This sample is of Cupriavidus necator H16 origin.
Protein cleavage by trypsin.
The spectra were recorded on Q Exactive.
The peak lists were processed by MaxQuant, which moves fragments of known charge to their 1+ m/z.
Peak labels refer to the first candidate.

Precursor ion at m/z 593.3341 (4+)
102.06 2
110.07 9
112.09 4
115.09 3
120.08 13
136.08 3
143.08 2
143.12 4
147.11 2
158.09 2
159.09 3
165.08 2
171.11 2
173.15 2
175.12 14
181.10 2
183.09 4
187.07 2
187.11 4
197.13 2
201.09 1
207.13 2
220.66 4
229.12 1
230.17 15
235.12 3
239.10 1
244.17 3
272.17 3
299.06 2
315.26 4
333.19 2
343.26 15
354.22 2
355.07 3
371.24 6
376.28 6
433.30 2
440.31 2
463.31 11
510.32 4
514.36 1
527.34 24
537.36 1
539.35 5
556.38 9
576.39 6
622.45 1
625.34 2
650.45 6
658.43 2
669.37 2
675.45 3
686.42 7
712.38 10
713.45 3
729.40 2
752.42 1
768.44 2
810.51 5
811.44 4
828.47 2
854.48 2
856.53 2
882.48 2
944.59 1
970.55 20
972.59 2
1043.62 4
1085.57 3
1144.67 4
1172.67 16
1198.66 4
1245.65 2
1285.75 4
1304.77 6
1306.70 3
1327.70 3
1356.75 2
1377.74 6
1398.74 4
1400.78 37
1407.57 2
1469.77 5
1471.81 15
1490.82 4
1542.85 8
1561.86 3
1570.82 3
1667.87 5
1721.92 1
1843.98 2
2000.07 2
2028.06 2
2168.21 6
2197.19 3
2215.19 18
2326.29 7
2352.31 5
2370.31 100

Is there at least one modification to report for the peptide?
Yes, list a TMT 6/10/11-plex tag on the N-terminus.

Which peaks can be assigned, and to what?
175.12 = y1, 371.24 = y3, 527.34 = y4, 729.40 = y6, 828.47 = y7, 970.55 = y9, 1085.57 = y10, 1198.66 = y11, 1327.70 = y12, 1398.74 = y13, 1469.77 = y14, 1570.82 = y15, 1667.87 = y16, 2028.06 = y19, 343.26 = b1, 556.38 = b3, 972.59 = b7, 1043.62 = b8, 1172.67 = b9, 1285.75 = b10, 1400.78 = b11, 1471.81 = b12, 1542.85 = b13, 1843.98 = b16, 2000.07 = b17, 158.09 = y1-NH3, 354.22 = y3-NH3, 510.32 = y4-NH3, 625.34 = y5-NH3, 712.38 = y6-NH3, 811.44 = y7-NH3, 882.48 = y8-NH3, 539.35 = b3-NH3, 686.42 = b4-NH3, 315.26 = a1, 944.59 = a7, 1144.67 = a9, 2370.31 = p, 115.09 = internal AA-CO, 143.08 = internal AA, 143.12 = internal AV-CO, 171.11 = internal AV, 187.07 = internal DA, 187.11 = internal VS, 197.13 = internal PV, 201.09 = internal AE, 229.12 = internal LD, 102.06 = immonium E, 112.09 = immonium R-NH3, 120.08 = immonium F, 230.17 = cleaved tag

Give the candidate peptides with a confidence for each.
1. (+229.16)-LGRFPTAAELDAAVSDRPVR (0.99)

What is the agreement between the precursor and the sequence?
The theoretical m/z is 593.3327, which gives an error of +2.3 ppm.

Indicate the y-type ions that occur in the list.
y1, y3, y4, y6, y7, y9, y10, y11, y12, y13, y14, y15, y16 and y19.

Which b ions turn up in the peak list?
b1, b3, b7, b8, b9, b10, b11, b12, b13, b16 and b17.

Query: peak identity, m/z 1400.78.
It is b11 at m/z 1400.78: the first 11 residues (LGRFPTAAELD), charge 1+.